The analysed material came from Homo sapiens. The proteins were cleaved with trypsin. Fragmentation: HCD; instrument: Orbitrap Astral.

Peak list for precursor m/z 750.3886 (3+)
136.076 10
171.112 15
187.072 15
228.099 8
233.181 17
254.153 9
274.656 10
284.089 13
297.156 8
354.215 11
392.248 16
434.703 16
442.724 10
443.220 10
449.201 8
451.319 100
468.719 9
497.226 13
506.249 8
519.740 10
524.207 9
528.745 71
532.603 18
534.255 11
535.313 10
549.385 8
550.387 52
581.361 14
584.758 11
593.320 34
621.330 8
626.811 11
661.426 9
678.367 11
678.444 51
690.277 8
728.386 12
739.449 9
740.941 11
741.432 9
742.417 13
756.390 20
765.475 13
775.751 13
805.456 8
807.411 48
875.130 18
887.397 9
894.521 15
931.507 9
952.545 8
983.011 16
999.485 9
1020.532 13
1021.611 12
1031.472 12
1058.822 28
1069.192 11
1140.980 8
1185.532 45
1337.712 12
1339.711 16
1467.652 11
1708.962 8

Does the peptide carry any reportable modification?
Yes, specifically a TMTpro tag on the N-terminus and a TMTpro tag on K15.

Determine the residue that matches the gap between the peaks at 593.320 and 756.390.
Difference 163.070, in line with tyrosine (Y) (residue mass 163.063).

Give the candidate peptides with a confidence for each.
(+304.21)-SSNYENGEIGESQVK(+304.21)
Estimated confidence: 99%
Other contenders: none

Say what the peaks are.
- 451.319: y1 +K(+304.21)
- 550.387: y2 +V
- 678.444: y3 +Q
- 765.475: y4 +S
- 894.521: y5 +E
- 392.248: b1 +(+304.21)-S
- 593.320: b3 +SN
- 756.390: b4 +Y
- 1185.532: b8
- 661.426: y3-NH3
- 1467.652: b11-NH3
- 728.386: a4
- 136.076: immonium Y

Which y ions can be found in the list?
y1, y2, y3, y4 and y5.

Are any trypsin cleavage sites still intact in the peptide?
No.

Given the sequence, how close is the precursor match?
The theoretical m/z is 750.3896, which gives an error of -1.3 ppm.